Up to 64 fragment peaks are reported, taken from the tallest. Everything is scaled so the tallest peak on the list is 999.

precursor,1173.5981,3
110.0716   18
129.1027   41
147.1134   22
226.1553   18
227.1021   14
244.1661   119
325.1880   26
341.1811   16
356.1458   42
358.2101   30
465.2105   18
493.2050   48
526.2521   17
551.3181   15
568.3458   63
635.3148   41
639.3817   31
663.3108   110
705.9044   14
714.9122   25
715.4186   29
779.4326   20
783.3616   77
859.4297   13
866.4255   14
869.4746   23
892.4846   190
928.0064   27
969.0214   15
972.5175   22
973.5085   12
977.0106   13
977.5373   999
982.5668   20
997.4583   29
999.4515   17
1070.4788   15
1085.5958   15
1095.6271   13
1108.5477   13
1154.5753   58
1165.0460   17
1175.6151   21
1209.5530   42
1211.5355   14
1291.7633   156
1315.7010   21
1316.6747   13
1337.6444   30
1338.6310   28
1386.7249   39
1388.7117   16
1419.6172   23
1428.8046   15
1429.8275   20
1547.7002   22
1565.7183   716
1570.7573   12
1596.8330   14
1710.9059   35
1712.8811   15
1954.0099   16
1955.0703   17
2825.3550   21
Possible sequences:
* [+42.0106]-IWYHTFYNELRVAPDEHPILLTEAPLNPK: high
Calculated monoisotopic mass: 3517.8034 Da | Matched intensity: 46% | Protein's organism: Homo sapiens | Residues the ladder does not order: I1-R11, P14-L20, T22-E23, P25-L26
Peak assignments:
imm(H): 110.0716
y1-H2O: 129.1027
y1: 147.1134
y2-H2O: 226.1553
y2: 244.1661
internal PLN: 325.1880
y3-NH3: 341.1811
y3: 358.2101
y5-NH3: 551.3181
y5: 568.3458
y6: 639.3817
b13-H2O²⁺: 859.4297
y8: 869.4746
y16²⁺: 892.4846
y17²⁺: 928.0064
y18-NH3²⁺: 969.0214
y18²⁺: 977.5373
y9: 982.5668
b21-H2O²⁺: 1316.6747

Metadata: The sample was taken from Homo sapiens. Conditions of this sample: material: cells; extract: HLA class I bound peptides (immunoprecipitation); fraction: SCX fraction 1. Fragmentation used: HCD.